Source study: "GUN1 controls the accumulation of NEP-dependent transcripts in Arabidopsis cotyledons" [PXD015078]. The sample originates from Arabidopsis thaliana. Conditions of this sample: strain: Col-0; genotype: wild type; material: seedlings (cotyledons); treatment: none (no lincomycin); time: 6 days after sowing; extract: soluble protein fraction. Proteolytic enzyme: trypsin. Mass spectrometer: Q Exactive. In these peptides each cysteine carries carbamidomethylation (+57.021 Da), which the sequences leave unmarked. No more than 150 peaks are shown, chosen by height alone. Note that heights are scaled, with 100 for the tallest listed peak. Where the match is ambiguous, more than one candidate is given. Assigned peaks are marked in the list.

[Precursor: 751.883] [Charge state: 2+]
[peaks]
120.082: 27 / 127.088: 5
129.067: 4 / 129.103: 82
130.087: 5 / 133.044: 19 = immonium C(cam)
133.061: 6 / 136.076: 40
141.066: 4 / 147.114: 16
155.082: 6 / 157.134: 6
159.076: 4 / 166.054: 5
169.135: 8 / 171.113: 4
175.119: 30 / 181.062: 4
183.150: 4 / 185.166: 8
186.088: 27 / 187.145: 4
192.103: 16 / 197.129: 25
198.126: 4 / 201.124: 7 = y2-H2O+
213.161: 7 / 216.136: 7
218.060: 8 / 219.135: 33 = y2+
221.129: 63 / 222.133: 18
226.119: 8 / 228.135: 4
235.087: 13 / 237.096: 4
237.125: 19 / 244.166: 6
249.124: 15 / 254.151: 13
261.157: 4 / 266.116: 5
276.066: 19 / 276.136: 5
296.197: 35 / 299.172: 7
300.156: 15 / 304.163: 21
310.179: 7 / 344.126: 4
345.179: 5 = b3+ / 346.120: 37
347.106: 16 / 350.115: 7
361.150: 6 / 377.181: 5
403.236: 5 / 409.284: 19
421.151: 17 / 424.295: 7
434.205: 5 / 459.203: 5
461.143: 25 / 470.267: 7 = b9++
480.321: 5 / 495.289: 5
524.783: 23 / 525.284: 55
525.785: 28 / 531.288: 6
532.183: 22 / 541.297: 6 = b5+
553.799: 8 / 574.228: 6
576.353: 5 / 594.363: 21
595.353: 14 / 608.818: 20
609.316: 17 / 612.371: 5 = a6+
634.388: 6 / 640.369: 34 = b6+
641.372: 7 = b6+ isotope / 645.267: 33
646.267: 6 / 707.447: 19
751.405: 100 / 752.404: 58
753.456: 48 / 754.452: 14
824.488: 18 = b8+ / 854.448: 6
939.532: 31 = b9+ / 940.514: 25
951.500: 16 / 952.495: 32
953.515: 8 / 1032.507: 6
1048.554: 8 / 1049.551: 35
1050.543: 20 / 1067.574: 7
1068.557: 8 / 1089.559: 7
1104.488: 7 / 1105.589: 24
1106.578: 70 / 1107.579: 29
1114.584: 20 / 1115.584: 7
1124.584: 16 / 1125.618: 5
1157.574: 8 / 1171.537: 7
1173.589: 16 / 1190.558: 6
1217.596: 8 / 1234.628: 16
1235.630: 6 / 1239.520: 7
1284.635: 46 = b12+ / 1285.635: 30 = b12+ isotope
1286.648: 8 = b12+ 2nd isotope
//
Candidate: TS(fo)KPVVIADCGQIS (confidence 25%); T(fo)SKPVVIADCGQIS (confidence 5%); (fo)-TSKPVVIADCGQIS (confidence 5%); another sequence or form (confidence 65%)
Same sequence; the site is what is uncertain.
Measured neutral mass: 1501.751 Da